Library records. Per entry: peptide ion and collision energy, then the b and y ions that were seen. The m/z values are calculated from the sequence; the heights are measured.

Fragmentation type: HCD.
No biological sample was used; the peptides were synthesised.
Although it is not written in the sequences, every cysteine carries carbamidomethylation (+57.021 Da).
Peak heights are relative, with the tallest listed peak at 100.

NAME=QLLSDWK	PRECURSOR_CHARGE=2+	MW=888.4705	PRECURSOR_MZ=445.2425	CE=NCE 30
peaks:
147.113=38 <y1>
242.150=12 <b2>
324.671=11 <y5++>
333.192=74 <y2>
355.234=5 <b3>
448.219=27 <y3>
535.251=100 <y4>
648.335=62 <y5>
743.372=2 <b6>
761.419=8 <y6>

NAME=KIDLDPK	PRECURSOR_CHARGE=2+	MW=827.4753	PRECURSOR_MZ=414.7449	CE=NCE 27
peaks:
147.113=9 <y1>
242.186=18 <b2>
244.166=7 <y2>
341.692=1 <b6++>
587.304=10 <y5>
682.377=100 <b6>
700.388=16 <y6>

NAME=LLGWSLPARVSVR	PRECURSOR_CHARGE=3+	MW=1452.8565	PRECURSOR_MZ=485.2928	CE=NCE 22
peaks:
227.175=13 <b2>
284.197=2 <b3>
392.743=1 <y7++>
449.285=1 <y8++>
470.276=1 <b4>
492.801=12 <y9++>
585.841=7 <y10++>
614.352=100 <y11++>
670.893=11 <y12++>

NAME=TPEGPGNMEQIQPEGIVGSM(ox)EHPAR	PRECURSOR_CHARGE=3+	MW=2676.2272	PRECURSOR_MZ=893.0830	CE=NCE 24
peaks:
175.119=4 <y1>
199.108=10 <b2>
240.638=1 <y4++>
246.156=2 <y2>
328.150=9 <b3>
343.209=35 <y3>
385.172=8 <b4>
422.193=3 <y7++>
450.703=11 <y8++>
480.268=8 <y4>
482.225=1 <b5>
500.237=12 <y9++>
539.246=2 <b6>
556.779=2 <y10++>
585.290=12 <y11++>
609.310=5 <y5>
653.289=7 <b7>
698.338=100 <y13++>
756.346=8 <y6>
762.367=13 <y14++>
784.329=10 <b8>
818.909=6 <y15++>
843.378=7 <y7>
882.939=6 <y16++>
900.399=49 <y8>
913.372=15 <b9>
947.460=6 <y17++>
999.468=29 <y9>
1012.980=6 <y18++>
1041.431=44 <b10>
1070.001=2 <y19++>
1098.512=2 <y20++>
1112.552=4 <y10>
1147.039=14 <y21++>
1154.515=30 <b11>
1168.020=11 <b22++>
1169.573=11 <y11>
1175.549=10 <y22++>
1240.071=6 <y23++>
1282.573=49 <b12>
1298.616=3 <y12>
1395.669=53 <y13>
1508.669=2 <b14>
1523.727=2 <y14>
1565.690=2 <b15>
1678.774=2 <b16>
1777.843=2 <b17>

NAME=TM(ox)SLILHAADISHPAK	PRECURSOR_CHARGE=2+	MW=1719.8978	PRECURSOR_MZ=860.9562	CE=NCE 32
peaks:
147.113=29 <y1>
218.150=11 <y2>
249.090=21 <b2>
315.203=100 <y3>
336.122=22 <b3>
449.206=23 <b4>
452.262=10 <y4>
539.294=11 <y5>
562.291=11 <b5>
652.378=18 <y6>
736.915=7 <y14++>
812.433=11 <b7>
838.442=23 <y8>
909.479=27 <y9>
1046.538=52 <y10>
1069.535=12 <b10>
1159.622=55 <y11>
1272.706=8 <y12>
1406.710=11 <b13>

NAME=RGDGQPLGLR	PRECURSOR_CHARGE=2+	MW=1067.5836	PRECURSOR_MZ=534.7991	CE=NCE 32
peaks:
175.119=75 <y1>
214.130=6 <b2>
257.622=2 <b5++>
288.203=6 <y2>
306.148=10 <b6++>
329.157=100 <b3>
345.224=4 <y3>
362.690=4 <b7++>
386.178=7 <b4>
391.201=8 <b8++>
514.237=49 <b5>
555.361=24 <y5>
683.420=5 <y6>
724.374=30 <b7>
740.441=97 <y7>
781.395=36 <b8>
855.468=9 <y8>
894.479=39 <b9>
912.490=39 <y9>

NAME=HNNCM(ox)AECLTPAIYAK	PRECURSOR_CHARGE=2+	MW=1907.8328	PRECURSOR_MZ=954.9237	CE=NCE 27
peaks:
147.113=23 <y1>
218.150=32 <y2>
252.109=47 <b2>
381.213=79 <y3>
624.234=48 <b10++>
662.387=100 <y6>
763.435=34 <y7>
873.298=24 <b7>
1036.550=43 <y9>
1146.412=32 <b9>
1247.460=85 <b10>

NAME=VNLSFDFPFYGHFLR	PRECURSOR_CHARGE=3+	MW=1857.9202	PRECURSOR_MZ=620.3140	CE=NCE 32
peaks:
175.119=14 <y1>
214.119=70 <b2>
218.139=2 <y3++>
286.669=2 <y4++>
288.203=5 <y2>
327.203=9 <b3>
396.711=4 <y6++>
414.235=2 <b4>
435.271=9 <y3>
470.245=5 <y7++>
518.772=70 <y8++>
572.330=13 <y4>
592.306=27 <y9++>
629.352=35 <y5>
649.819=7 <y10++>
723.354=7 <y11++>
766.870=7 <y12++>
792.415=36 <y6>
823.398=3 <b7>
823.412=3 <y13++>
880.433=2 <y14++>
939.484=23 <y7>
1036.536=100 <y8>
1183.605=15 <y9>
1298.632=12 <y10>
1532.732=2 <y12>